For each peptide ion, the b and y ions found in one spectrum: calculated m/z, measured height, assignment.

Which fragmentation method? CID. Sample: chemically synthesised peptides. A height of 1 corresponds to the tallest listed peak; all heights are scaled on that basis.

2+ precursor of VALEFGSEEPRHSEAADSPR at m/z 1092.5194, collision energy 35
1825.8351, 1.00 <b17>
359.2037, 0.47 <y3>
611.7998, 0.39 <y11^2>
1222.5923, 0.36 <y11>
886.4033, 0.32 <y16^2>
969.4385, 0.20 <y9>
616.3049, 0.19 <y6>
1568.7340, 0.17 <b14>
832.3795, 0.10 <y8>
1215.6005, 0.10 <b11>
962.4465, 0.07 <b9>
1352.6593, 0.07 <b12>
676.3211, 0.06 <y12^2>
812.8691, 0.05 <y15^2>
1007.4667, 0.05 <y18^2>
617.3293, 0.04 <b6>
1351.6349, 0.04 <y12>
833.4039, 0.03 <b8>
913.4212, 0.03 <b17^2>
1710.8082, 0.03 <b16>
413.2395, 0.02 <b4>
474.2307, 0.02 <y4>
745.3475, 0.02 <y7>
784.3584, 0.02 <y14^2>
956.9372, 0.02 <b18^2>
1042.9852, 0.02 <y19^2>
1639.7711, 0.02 <b15>
1912.8672, 0.02 <b18>
545.2678, 0.01 <y5>
855.9077, 0.01 <b16^2>
1439.6914, 0.01 <b13>

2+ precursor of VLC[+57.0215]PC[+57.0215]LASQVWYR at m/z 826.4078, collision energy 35
720.3315, 1.00 <y11^2>
1279.6252, 0.74 <y10>
640.3162, 0.24 <y10^2>
838.4206, 0.17 <y6>
909.4577, 0.16 <y7>
373.1904, 0.15 <b3>
524.2616, 0.14 <y3>
1128.5540, 0.10 <b10>
623.3300, 0.07 <y4>
743.3579, 0.07 <b6>
814.3950, 0.07 <b7>
338.1823, 0.05 <y2>
1314.6333, 0.05 <b11>
751.3886, 0.04 <y5>
1022.5418, 0.04 <y8>
1029.4856, 0.04 <b9>
1439.6559, 0.04 <y11>
1477.6967, 0.03 <b12>
591.7899, 0.02 <y9^2>
776.8736, 0.02 <y12^2>
1182.5724, 0.02 <y9>
630.2738, 0.01 <b5>
901.4270, 0.01 <b8>

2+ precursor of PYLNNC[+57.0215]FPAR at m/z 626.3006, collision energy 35
991.4778, 1.00 <y8>
878.3937, 0.71 <y7>
343.2088, 0.51 <y3>
764.3508, 0.36 <y6>
490.2773, 0.34 <y4>
261.1234, 0.33 <b2>
650.3079, 0.24 <y5>
602.2933, 0.16 <b5>
909.3923, 0.16 <b7>
488.2504, 0.15 <b4>
374.2074, 0.14 <b3>
1154.5411, 0.14 <y9>
577.7742, 0.13 <y9^2>
762.3239, 0.13 <b6>
496.2426, 0.11 <y8^2>
1077.4822, 0.05 <b9>
325.6576, 0.02 <y5^2>
1006.4451, 0.02 <b8>
246.1561, 0.01 <y2>
439.7005, 0.01 <y7^2>

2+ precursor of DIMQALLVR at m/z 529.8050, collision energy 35
415.7495, 1.00 <y7^2>
387.2714, 0.55 <y3>
830.4917, 0.47 <y7>
571.3926, 0.46 <y5>
672.3385, 0.42 <b6>
699.4512, 0.40 <y6>
274.1874, 0.39 <y2>
500.3555, 0.38 <y4>
488.2173, 0.35 <b4>
785.4226, 0.30 <b7>
884.4910, 0.25 <b8>
229.1183, 0.23 <b2>
559.2545, 0.22 <b5>
175.1190, 0.18 <y1>
472.2915, 0.13 <y8^2>
360.1588, 0.12 <b3>
286.2000, 0.02 <y5^2>
350.2292, 0.02 <y6^2>

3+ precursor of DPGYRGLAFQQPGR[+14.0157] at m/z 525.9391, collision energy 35
343.2088, 1.00 <y3>
489.2456, 0.76 <b9^2>
617.3042, 0.71 <b11^2>
553.2749, 0.68 <b10^2>
471.2674, 0.57 <y4>
682.3651, 0.36 <y12^2>
599.3260, 0.32 <y5>
373.7008, 0.29 <y6^2>
415.7114, 0.29 <b8^2>
830.4155, 0.22 <b8>
494.2722, 0.20 <y9^2>
380.1928, 0.15 <b7^2>
759.3784, 0.15 <b7>
665.8306, 0.14 <b12^2>
653.8544, 0.13 <y11^2>
300.1666, 0.12 <y5^2>
977.4839, 0.12 <b9>
409.2194, 0.10 <y7^2>
817.4315, 0.09 <y7>
746.3944, 0.08 <y6>
213.0870, 0.07 <b2>
189.1346, 0.06 <y1>
465.7614, 0.06 <y8^2>
572.3227, 0.06 <y10^2>
589.2729, 0.06 <b5>
433.1718, 0.05 <b4>
270.1085, 0.04 <b3>
1105.5425, 0.04 <b10>
246.1561, 0.03 <y2>
694.3413, 0.03 <b13^2>
172.1080, 0.02 <y3^2>
236.1373, 0.02 <y4^2>
295.1401, 0.02 <b5^2>
646.2944, 0.02 <b6>
730.8915, 0.02 <y13^2>
930.5156, 0.02 <y8>
1233.6011, 0.01 <b11>

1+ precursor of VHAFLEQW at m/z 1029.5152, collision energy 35
825.4254, 1.00 <b7>
697.3668, 0.52 <b6>
568.3242, 0.28 <b5>
793.3879, 0.09 <y6>
455.2401, 0.07 <b4>
722.3508, 0.05 <y5>
930.4468, 0.05 <y7>
308.1717, 0.04 <b3>
333.1557, 0.03 <y2>
575.2824, 0.02 <y4>

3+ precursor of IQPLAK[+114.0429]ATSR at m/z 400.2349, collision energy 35
479.2774, 1.00 <y8^2>
242.1499, 0.18 <b2>
434.2358, 0.06 <y4>
339.2027, 0.05 <b3>
363.1987, 0.05 <y3>
383.2345, 0.04 <b6^2>
523.3239, 0.04 <b5>
374.2090, 0.03 <y6^2>
131.5791, 0.02 <y2^2>
262.1510, 0.01 <y2>
452.2867, 0.01 <b4>
469.2769, 0.01 <b8^2>
543.3067, 0.01 <y9^2>

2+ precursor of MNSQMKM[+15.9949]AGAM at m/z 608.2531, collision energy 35
533.7275, 1.00 <b10^2>
624.2844, 0.66 <y6>
970.4155, 0.65 <y9>
755.3249, 0.55 <y7>
592.2218, 0.41 <b5>
542.7328, 0.34 <y10^2>
246.0907, 0.32 <b2>
938.3893, 0.32 <b8>
461.1813, 0.24 <b4>
496.1894, 0.22 <y5>
883.3834, 0.19 <y8>
1066.4479, 0.16 <b10>
485.7114, 0.15 <y9^2>
867.3522, 0.15 <b7>
995.4107, 0.12 <b9>
720.3168, 0.11 <b6>
333.1227, 0.10 <b3>
221.0954, 0.08 <y2>
278.1169, 0.08 <y3>
498.2090, 0.08 <b9^2>
1084.4584, 0.08 <y10>
349.1540, 0.06 <y4>
434.1797, 0.05 <b7^2>
469.6983, 0.05 <b8^2>
312.6458, 0.04 <y6^2>
442.1954, 0.02 <y8^2>
360.6620, 0.01 <b6^2>

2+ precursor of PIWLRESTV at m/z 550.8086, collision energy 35
890.4730, 1.00 <y7>
492.2691, 0.27 <b8^2>
704.3937, 0.21 <y6>
211.1441, 0.20 <b2>
591.3097, 0.16 <y5>
397.2234, 0.11 <b3>
882.4832, 0.10 <b7>
510.3075, 0.08 <b4>
441.7452, 0.07 <b7^2>
666.4086, 0.06 <b5>
219.1339, 0.05 <y2>
983.5309, 0.05 <b8>
1003.5571, 0.05 <y8>
398.2292, 0.04 <b6^2>
445.7402, 0.04 <y7^2>
502.2822, 0.04 <y8^2>
795.4512, 0.04 <b6>
435.2086, 0.01 <y4>

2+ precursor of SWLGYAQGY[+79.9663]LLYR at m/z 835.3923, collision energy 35
1063.4972, 1.00 <y8>
864.4016, 0.91 <y6>
698.8367, 0.85 <y11^2>
1283.5820, 0.82 <y10>
1332.6024, 0.29 <b11>
338.1823, 0.28 <y2>
807.3801, 0.27 <y5>
806.3832, 0.26 <b7>
564.3504, 0.25 <y4>
1226.5605, 0.25 <y9>
607.2875, 0.20 <b5>
678.3246, 0.20 <b6>
274.1186, 0.17 <b2>
992.4601, 0.17 <y7>
451.2664, 0.16 <y3>
1106.4343, 0.15 <b9>
1396.6661, 0.12 <y11>
1495.6658, 0.12 <b12>
387.2027, 0.09 <b3>
1219.5183, 0.09 <b10>
444.2242, 0.08 <b4>
791.8763, 0.05 <y12^2>
613.7839, 0.04 <y9^2>
863.4046, 0.04 <b8>
642.2946, 0.03 <y10^2>
532.2523, 0.02 <y8^2>

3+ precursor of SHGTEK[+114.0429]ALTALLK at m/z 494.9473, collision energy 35
469.7382, 1.00 <b8^2>
658.4498, 0.88 <y6>
545.3657, 0.84 <y5>
413.1961, 0.64 <b7^2>
377.6776, 0.54 <b6^2>
729.4869, 0.52 <y7>
486.3160, 0.45 <y8^2>
612.3226, 0.43 <b11^2>
629.8719, 0.37 <y11^2>
512.2100, 0.25 <b5>
444.3181, 0.20 <y4>
668.8646, 0.20 <b12^2>
225.0982, 0.17 <b2>
373.2809, 0.12 <y3>
329.7285, 0.11 <y6^2>
260.1969, 0.10 <y2>
555.7805, 0.08 <b10^2>
365.2471, 0.07 <y7^2>
520.2620, 0.07 <b9^2>
601.3611, 0.07 <y10^2>
754.3478, 0.07 <b6>
383.1674, 0.06 <b4>
825.3849, 0.06 <b7>
550.8373, 0.05 <y9^2>
147.1128, 0.03 <y1>
282.1197, 0.03 <b3>
187.1441, 0.02 <y3^2>
273.1865, 0.01 <y5^2>
698.4014, 0.01 <y12^2>
1039.5167, 0.01 <b9>

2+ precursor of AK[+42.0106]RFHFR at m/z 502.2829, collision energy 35
829.4468, 1.00 <b6>
606.3147, 0.77 <y4>
682.3784, 0.73 <b5>
415.2270, 0.64 <b6^2>
175.1190, 0.57 <y1>
459.2463, 0.49 <y3>
322.1874, 0.42 <y2>
398.2510, 0.36 <b3>
242.1499, 0.29 <b2>
341.6928, 0.28 <b5^2>
381.7115, 0.20 <y5^2>
545.3195, 0.15 <b4>
466.7643, 0.14 <y6^2>
762.4158, 0.06 <y5>
303.6610, 0.01 <y4^2>

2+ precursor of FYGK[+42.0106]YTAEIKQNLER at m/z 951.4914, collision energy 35
1364.7168, 1.00 <y11>
1201.6536, 0.99 <y10>
787.4421, 0.82 <y6>
796.4255, 0.64 <y13^2>
900.5261, 0.61 <y7>
1100.6058, 0.55 <y9>
659.3471, 0.51 <y5>
1029.5687, 0.50 <y8>
877.9572, 0.19 <y14^2>
1115.5408, 0.19 <b9>
767.9149, 0.16 <y12^2>
531.2885, 0.15 <y4>
1002.4567, 0.13 <b8>
538.2660, 0.12 <b4>
682.8621, 0.12 <y11^2>
701.3293, 0.12 <b5>
1591.8439, 0.10 <y13>
802.3770, 0.09 <b6>
1371.6943, 0.09 <b11>
1727.8639, 0.09 <b14>
311.1390, 0.06 <b2>
1485.7373, 0.06 <b12>
417.2456, 0.05 <y3>
873.4141, 0.04 <b7>
1598.8213, 0.04 <b13>
601.3304, 0.03 <y10^2>
450.7667, 0.02 <y7^2>
622.3215, 0.02 <b10^2>
1243.6357, 0.02 <b10>
1534.8224, 0.02 <y12>
368.1605, 0.01 <b3>
501.7320, 0.01 <b8^2>
558.2740, 0.01 <b9^2>